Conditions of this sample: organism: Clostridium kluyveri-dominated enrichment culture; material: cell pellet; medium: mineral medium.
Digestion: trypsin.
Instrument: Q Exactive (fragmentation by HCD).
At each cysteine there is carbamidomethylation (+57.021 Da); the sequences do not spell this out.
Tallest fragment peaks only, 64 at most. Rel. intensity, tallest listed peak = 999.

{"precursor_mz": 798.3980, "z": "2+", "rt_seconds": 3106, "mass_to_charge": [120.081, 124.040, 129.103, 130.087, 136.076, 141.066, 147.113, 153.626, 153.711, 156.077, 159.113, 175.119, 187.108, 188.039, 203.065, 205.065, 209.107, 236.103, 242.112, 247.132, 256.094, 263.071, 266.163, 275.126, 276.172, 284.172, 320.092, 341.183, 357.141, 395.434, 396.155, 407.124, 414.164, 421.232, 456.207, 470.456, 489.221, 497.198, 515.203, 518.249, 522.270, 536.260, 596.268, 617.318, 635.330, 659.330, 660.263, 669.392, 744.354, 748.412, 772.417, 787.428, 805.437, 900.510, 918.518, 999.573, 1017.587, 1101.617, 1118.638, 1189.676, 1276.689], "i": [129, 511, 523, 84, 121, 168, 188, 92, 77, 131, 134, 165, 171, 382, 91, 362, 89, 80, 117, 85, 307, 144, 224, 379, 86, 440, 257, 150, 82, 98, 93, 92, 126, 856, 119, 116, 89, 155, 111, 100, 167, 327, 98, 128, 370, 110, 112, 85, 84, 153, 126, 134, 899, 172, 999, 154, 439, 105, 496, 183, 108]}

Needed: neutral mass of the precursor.
From (m/z − 1.00728) × 2 we get 1594.781 Da.

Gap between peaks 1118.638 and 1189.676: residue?
The step is 71.038; alanine (A) has residue mass 71.037 and matches it.

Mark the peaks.
y1-18 (129.10); y1-17 (130.09); b2-64 (141.07); y1 (147.11); DS internal (203.07); b2 (205.07); HH-28 internal (247.13); b3-64 (256.09); M(ox)D internal (263.07); y2-18 (266.16); HH internal (275.13); y2 (284.17); b3 (320.09); b4 (407.12); b5-64 (414.16); y3 (421.23); VDHH internal (489.22); y4-18 (518.25); y4 (536.26); y5-18 (617.32); y5 (635.33); b7-18 (660.26); y6 (748.41); y7-18 (787.43); y7 (805.44); y8-18 (900.51); y8 (918.52); y9-18 (999.57); y9 (1017.59); y10-17 (1101.62); y10 (1118.64); y11 (1189.68)

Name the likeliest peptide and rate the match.
GM(ox)DSATVLGIVDHHK, 99%

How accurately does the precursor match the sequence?
The calculated m/z equals 798.3959; accordingly, the error equals +2.6 ppm.

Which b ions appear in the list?
b2, b3 and b4.

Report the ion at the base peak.
The ion y8 gives the peak at m/z 918.518; it corresponds to the last 8 residues (LGIVDHHK), charge 1+.